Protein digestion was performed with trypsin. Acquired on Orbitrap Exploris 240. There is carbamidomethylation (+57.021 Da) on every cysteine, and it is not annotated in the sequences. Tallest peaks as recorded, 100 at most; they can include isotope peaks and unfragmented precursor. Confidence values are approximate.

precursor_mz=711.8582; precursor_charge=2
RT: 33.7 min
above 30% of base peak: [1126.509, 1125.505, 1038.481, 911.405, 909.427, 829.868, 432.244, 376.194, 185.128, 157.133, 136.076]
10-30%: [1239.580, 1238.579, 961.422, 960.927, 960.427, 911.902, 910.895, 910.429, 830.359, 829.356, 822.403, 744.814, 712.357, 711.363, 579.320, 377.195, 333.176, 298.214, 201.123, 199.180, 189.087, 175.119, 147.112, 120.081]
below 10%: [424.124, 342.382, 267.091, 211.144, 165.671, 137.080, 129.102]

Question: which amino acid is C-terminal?
The residue is lysine (K).

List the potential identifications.
ALLSESNEFVGEK 99%

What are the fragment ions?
{"147.112": "y1", "333.176": "y3", "432.244": "y4", "579.320": "y5", "822.403": "y7", "909.427": "y8", "1038.481": "y9", "1125.505": "y10", "1238.579": "y11", "185.128": "b2", "298.214": "b3", "129.102": "y1-H2O", "157.133": "a2", "201.123": "LS internal", "120.081": "imm F", "910.429": "y8 isotope", "1126.509": "y10 isotope", "1239.580": "y11 isotope"}

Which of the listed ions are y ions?
y1, y3, y4, y5, y7, y8, y9, y10 and y11.

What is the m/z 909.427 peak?
Identity of m/z 909.427: y8 - the last 8 residues (SNEFVGEK), charge 1+.

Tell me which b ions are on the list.
b2 and b3.